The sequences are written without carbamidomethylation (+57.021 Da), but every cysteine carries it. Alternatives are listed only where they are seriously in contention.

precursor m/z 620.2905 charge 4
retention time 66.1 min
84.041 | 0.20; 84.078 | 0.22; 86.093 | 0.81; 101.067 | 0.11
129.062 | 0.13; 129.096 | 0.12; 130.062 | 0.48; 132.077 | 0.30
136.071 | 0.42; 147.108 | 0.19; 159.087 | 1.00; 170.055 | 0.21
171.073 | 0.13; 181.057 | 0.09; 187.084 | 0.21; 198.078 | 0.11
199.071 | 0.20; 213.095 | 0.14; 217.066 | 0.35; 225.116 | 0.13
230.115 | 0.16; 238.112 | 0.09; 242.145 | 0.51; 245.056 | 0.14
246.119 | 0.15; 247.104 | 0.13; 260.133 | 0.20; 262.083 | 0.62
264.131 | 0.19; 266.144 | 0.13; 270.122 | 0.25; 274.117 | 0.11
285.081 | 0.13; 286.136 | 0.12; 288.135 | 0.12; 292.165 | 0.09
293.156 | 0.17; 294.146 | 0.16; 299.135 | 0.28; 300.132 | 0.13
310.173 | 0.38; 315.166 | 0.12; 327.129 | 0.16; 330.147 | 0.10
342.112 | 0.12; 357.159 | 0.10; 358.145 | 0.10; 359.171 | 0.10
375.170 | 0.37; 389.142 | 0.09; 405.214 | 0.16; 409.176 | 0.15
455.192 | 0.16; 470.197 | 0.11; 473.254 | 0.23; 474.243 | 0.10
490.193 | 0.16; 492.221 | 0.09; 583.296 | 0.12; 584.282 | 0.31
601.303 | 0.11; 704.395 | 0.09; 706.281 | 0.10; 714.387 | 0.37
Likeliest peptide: M(+15.99)NIDTDTQWATWDGILQYYK
Assignment confidence: 90%
Mods: oxidation on M1; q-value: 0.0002; Precursor neutral mass: 2477.133 Da; Residues the ladder does not order: M1-N2, T5-D6, T7-I15
Fragment annotation:
84.078	Imm-K-NH3
147.108	y1
245.056	b2-NH3
262.083	b2
286.136	internal-DGI
292.165	y2-H2O
293.156	y2-NH3
310.173	y2
357.159	b3-H2O
358.145	b3-NH3
359.171	internal-WAT
375.170	b3
405.214	internal-LQY
455.192	internal-QYY
473.254	y3
490.193	b4
583.296	y4-H2O
584.282	y4-NH3
601.303	y4
706.281	b6
714.387	y5

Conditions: The enzyme used for digestion was trypsin.